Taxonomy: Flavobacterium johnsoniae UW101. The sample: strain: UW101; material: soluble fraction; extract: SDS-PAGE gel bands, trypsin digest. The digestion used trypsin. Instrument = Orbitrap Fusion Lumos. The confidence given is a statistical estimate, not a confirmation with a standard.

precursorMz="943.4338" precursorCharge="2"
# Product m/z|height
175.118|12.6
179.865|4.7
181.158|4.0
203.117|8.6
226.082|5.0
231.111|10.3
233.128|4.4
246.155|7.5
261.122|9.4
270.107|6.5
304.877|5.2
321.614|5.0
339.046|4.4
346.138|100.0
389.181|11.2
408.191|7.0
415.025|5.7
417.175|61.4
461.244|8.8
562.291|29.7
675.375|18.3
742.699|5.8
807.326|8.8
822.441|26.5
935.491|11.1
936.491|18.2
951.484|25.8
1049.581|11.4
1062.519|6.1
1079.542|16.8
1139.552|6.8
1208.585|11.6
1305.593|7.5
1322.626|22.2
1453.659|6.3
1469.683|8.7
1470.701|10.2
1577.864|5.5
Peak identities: 175.12 y1 +R, 246.16 y2 +A, 461.24 y4 +TN, 562.29 y5 +T, 675.38 y6 +I, 822.44 y7 +F, 951.48 y8 +E, 1079.54 y9 +Q, 1208.59 y10 +E, 1322.63 y11 +N, 1469.68 y12 +F, 231.11 b2 +(+26.02)-FG, 346.14 b3 +D, 417.18 b4 +A, 807.33 b7 +FNE, 1062.52 y9-NH3, 1305.59 y11-NH3, 203.12 a2, 389.18 a4
Proposed peptide: (+26.02)-FGDAFNEQEFITTNAR (prob. 90%)
Protein's organism: Flavobacterium johnsoniae
Observed mass: 1884.853 Da
Order not shown by the fragments: F1-G2, T13-N14